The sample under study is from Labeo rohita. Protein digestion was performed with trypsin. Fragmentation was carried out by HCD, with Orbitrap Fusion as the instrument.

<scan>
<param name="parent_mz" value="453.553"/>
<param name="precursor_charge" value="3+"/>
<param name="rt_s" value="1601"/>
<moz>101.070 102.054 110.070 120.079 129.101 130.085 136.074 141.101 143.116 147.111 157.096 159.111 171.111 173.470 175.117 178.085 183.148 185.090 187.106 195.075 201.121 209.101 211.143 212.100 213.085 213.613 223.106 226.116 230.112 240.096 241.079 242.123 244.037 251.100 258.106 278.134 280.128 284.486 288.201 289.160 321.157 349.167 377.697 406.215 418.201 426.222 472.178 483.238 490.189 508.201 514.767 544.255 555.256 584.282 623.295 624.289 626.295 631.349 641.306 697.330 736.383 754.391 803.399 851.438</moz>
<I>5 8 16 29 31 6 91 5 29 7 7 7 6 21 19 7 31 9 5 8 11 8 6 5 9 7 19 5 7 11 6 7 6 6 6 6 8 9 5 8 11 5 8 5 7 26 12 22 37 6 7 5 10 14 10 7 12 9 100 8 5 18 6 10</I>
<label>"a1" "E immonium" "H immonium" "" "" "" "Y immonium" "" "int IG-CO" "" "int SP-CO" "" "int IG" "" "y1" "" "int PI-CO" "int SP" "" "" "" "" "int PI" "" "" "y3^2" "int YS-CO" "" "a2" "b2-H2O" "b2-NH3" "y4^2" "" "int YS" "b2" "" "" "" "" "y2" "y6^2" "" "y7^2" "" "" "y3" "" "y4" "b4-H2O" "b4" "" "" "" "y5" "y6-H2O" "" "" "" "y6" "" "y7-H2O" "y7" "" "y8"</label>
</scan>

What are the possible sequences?
QEYSPIGTGHNR (near certain, 99%)